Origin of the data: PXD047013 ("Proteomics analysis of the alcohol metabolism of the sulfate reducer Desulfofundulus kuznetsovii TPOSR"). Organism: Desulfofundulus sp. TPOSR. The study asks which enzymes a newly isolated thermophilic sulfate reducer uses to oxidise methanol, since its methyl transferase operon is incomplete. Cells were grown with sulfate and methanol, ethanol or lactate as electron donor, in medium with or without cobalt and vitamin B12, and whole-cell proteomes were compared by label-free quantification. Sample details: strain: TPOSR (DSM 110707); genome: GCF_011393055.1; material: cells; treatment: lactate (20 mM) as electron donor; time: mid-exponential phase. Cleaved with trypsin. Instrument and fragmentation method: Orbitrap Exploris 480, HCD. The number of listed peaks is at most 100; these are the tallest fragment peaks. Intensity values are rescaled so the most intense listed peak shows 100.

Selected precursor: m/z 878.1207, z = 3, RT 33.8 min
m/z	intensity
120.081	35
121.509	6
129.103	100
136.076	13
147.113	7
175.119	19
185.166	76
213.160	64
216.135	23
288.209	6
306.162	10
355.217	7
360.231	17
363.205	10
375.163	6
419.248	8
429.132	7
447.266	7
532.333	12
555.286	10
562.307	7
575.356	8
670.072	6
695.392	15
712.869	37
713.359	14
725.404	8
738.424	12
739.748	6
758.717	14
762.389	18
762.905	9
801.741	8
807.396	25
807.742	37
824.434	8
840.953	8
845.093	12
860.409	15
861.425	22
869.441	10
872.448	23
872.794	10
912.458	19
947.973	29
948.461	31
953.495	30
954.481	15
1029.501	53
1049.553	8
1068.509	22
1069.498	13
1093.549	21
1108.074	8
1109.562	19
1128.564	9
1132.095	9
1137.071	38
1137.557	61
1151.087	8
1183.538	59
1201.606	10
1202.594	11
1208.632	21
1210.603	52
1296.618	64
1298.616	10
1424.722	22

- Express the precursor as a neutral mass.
  2631.340 Da, the result of (m/z minus 1.00728) times 3.

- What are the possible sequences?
  1) VLFSKYAGNEVKIDDEEYLIMR (99%)

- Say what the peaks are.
  175.119 (y1) | 306.162 (y2) | 419.248 (y3) | 532.333 (y4) | 695.392 (y5) | 824.434 (y6) | 953.495 (y7) | 1068.509 (y8) | 1183.538 (y9) | 1296.618 (y10) | 1424.722 (y11) | 712.869 (y11 2+) | 762.389 (y12 2+) | 912.458 (y15 2+) | 947.973 (y16 2+) | 1029.501 (y17 2+) | 1093.549 (y18 2+) | 1137.071 (y19 2+) | 1210.603 (y20 2+) | 845.093 (y21 3+) | 213.160 (b2) | 360.231 (b3) | 447.266 (b4) | 575.356 (b5) | 738.424 (b6) | 1109.562 (b10) | 555.286 (b10 2+) | 1208.632 (b11) | 725.404 (b13 2+) | 807.396 (y6-NH3) | 1128.564 (y19-NH3 2+) | 1201.606 (y20-H2O 2+) | 185.166 (a2) | 872.448 (parent-NH3 3+) | 216.135 (int(SK)) | 363.205 (int(FSK)) | 120.081 (Imm-F) | 136.076 (Imm-Y)